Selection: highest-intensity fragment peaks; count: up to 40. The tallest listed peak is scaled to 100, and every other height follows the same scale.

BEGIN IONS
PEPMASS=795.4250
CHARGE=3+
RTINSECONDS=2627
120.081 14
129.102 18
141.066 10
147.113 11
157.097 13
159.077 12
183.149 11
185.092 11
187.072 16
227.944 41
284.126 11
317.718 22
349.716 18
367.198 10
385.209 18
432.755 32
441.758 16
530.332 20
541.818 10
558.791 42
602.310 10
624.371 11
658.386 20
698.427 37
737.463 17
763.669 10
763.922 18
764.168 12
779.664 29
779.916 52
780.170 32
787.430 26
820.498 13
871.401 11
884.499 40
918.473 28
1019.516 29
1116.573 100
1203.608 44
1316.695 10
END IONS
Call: ADPIKVLM(+15.99)PSLSPTMEQGNIVK, near certain, 99%
Modifications: oxidation on M8 | Molecular formula: C104H178N26O33S2 | Theoretical neutral mass: 2383.2491 Da | Matched intensity: 62% | Bond coverage: 14 of 21 | From protein: Pyruvate dehydrogenase protein X component, mitochondrial (Pdhx, Q8BKZ9) | Residues: 54-75 | Measured neutral mass: 2383.253 Da
Marked peaks:
147.113  y1 +K
530.332  y5
658.386  y6 +Q
787.430  y7 +E
918.473  y8 +M
1019.516  y9 +T
1116.573  y10 +P
558.791  y10++
1203.608  y11 +S
602.310  y11++
1316.695  y12 +L
187.072  b2 +AD
284.126  b3 +P
624.371  b6 +IKV
737.463  b7 +L
884.499  b8 +M(+15.99)
129.102  y1-H2O
385.209  y7-H2O++
820.498  b8-CH4SO
159.077  a2
157.097  int. PS-CO
185.092  int. PS
698.427  int. PIKVLM(+15.99)

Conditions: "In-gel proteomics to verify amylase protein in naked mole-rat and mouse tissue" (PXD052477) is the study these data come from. Organisms in this study: Mus musculus and Heterocephalus glaber. Sample conditions: extract: in-gel tryptic digest. Enzyme used for proteolysis: trypsin. Tandem mass spectra were obtained on Orbitrap Exploris 480 by means of HCD fragmentation.